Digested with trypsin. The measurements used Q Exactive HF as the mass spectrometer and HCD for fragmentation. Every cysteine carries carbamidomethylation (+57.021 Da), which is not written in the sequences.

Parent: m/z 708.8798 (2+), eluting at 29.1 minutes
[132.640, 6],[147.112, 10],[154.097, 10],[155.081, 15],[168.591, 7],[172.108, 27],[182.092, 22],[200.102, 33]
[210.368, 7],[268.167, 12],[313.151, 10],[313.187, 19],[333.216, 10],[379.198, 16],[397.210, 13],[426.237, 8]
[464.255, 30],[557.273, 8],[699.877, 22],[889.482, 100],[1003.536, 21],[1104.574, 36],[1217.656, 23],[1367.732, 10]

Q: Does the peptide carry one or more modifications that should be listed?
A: No, none.

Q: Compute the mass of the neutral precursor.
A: 1415.745 Da; that is (m/z − 1.00728) times 2.

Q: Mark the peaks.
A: y1 +K 147.112 | y3 +SV 333.216 | y4 +M 464.255 | y8 889.482 | y9 +N 1003.536 | y10 +T 1104.574 | y11 +I 1217.656 | b2 +QA 200.102 | b3 +I 313.187 | b2-H2O 182.092 | b4-NH3 397.210 | a2 172.108 | prec-H2O^2 699.877 | int(TNP) 313.151 | int(ITNP) 426.237 | int(PNTIM) 557.273

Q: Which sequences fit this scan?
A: QAITNPNTIMSVK
Certainty: very strong
Lower-ranked matches: none close

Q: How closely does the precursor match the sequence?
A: The m/z should be 708.8794 in theory, so the error is +0.6 ppm.